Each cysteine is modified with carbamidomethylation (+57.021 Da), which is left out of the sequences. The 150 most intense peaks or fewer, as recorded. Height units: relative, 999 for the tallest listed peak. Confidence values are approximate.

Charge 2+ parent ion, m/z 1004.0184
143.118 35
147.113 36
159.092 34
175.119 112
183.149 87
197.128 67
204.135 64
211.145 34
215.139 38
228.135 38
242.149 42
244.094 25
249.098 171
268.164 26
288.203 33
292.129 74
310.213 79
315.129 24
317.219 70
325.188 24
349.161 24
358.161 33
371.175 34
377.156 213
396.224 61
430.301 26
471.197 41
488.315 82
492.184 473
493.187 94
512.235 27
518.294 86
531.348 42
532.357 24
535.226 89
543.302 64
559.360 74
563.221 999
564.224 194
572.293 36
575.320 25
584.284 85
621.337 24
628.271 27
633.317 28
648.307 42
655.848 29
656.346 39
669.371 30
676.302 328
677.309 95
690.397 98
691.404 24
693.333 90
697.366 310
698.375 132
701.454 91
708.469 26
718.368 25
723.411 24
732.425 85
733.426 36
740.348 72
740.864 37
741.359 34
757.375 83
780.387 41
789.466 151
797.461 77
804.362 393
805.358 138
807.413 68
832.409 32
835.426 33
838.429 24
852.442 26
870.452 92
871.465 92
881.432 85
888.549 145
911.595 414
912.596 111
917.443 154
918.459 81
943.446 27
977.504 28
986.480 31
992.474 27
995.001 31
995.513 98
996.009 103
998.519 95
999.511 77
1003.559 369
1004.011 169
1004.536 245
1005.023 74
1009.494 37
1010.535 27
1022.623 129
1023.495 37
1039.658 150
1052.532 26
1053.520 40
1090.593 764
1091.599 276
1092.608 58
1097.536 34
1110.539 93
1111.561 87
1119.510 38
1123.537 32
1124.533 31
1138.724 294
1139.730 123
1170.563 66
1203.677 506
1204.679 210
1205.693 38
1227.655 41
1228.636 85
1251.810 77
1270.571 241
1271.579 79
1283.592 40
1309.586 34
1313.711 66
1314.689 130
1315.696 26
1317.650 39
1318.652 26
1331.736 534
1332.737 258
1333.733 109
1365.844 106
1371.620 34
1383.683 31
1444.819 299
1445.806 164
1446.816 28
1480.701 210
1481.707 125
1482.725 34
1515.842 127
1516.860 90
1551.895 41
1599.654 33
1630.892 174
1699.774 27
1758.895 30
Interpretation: (-17.03)-QHQDALQISDVVMASLLR
Est. probability: 0.99
Precursor error: -1.6 ppm | Matched intensity: 49% | Order not shown by the fragments: Q1-H2, S9-D10, S15-L16
Explained peaks:
y1	175.119
y2	288.203
y4	488.315
y5	559.360
y6	690.397
y7	789.466
y10	1090.593
y11	1203.677
y12	1331.736
y13	1444.819
y14	1515.842
y15	1630.892
b2	249.098
b3	377.156
b4	492.184
b5	563.221
b6	676.302
b7	804.362
b8	917.443
b10	1119.510
b12	1317.650
y12-H2O	1313.711
b9-H2O	986.480
a3	349.161
a5	535.226
a6	648.307
parent-NH3 2+	995.513
internal LQ	242.149
internal QD	244.094
internal QDA	315.129
b4 13C	493.187
b5 13C	564.224
b6 13C	677.309
y6 13C	691.404
parent-NH3 2+ 13C	996.009
y10 13C	1091.599
y10 13C2	1092.608
y11 13C	1204.679
b12 13C	1318.652
y12 13C	1332.737
y12 13C2	1333.733

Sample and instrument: Sample source (organism): Homo sapiens. The sample: run type: fraction series; strain: Hep3B; material: cells; health: hepatocellular carcinoma; method: Q Exactive, data-dependent LC-MS/MS; fraction: fraction 16. Fragmentation = HCD.